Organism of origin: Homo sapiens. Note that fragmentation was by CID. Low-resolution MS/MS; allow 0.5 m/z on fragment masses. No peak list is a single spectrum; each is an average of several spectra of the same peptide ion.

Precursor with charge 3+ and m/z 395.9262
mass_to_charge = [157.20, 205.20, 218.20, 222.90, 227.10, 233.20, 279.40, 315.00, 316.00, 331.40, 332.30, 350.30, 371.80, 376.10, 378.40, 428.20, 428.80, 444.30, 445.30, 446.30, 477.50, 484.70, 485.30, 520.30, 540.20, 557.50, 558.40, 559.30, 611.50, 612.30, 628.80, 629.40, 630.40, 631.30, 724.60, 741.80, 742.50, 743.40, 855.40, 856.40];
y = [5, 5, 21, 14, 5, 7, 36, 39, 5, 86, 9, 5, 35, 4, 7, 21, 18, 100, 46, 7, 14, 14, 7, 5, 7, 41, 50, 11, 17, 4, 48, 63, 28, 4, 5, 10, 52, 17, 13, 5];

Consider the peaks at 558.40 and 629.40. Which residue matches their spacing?
Observed 71.00, residue mass 71.04, matched to alanine (A).

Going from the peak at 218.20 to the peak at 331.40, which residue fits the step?
A residue mass of 113.08, that of leucine or isoleucine (L/I), matches the observed gap of 113.20.

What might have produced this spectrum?
TMLVLALLLAK
Reliability: almost certain

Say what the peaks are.
205.20 (a2), 218.20 (y2), 222.90 (y4^2), 233.20 (b2), 279.40 (y5^2), 315.00 (y6^2), 331.40 (y3), 428.20 (b8^2 or b4-17), 444.30 (y4), 477.50 (y9^2), 484.70 (b9^2), 520.30 (b10^2), 557.50 (y5), 558.40 (b5), 559.30 (b5 M+1), 611.50 (y6-17 or b6-18), 629.40 (b6), 630.40 (b6 M+1), 741.80 (y7), 742.50 (b7), 743.40 (b7 M+1), 855.40 (b8), 856.40 (b8 M+1)